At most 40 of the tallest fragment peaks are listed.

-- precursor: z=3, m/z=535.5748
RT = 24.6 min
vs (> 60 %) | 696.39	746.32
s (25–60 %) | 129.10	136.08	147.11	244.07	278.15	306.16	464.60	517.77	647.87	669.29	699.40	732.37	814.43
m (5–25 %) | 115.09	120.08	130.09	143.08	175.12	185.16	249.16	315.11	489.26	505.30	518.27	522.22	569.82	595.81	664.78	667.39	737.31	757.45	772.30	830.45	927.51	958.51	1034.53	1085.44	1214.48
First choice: IYRPSDTCFDEMK
How sure: secure, 99%
Modified residues: none | Elemental formula: C69H105N17O23S2 | Precursor mass error: +0.9 ppm | Matched intensity: 40% | Cleavages seen: 8 of 12 | Protein's organism: Akkermansia muciniphila
Annotation: {"147.11": "y1", "278.15": "y2", "522.22": "y4", "669.29": "y5", "772.30": "y6", "664.78": "y11++", "746.32": "y12++", "732.37": "b6", "129.10": "y1-H2O", "130.09": "y1-NH3", "737.31": "y12-H2O++", "249.16": "a2", "120.08": "Imm-F", "136.08": "Imm-Y"}

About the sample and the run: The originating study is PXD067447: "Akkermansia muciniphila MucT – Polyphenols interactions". The sample derives from Akkermansia muciniphila ATCC BAA-835. Conditions of this sample: strain: MucT (ATCC BAA-835); material: cells; medium: basal medium; treatment: vehicle control; time: 12 h. Protein digestion was performed with trypsin. Spectra from Orbitrap Exploris 480, fragmentation method HCD.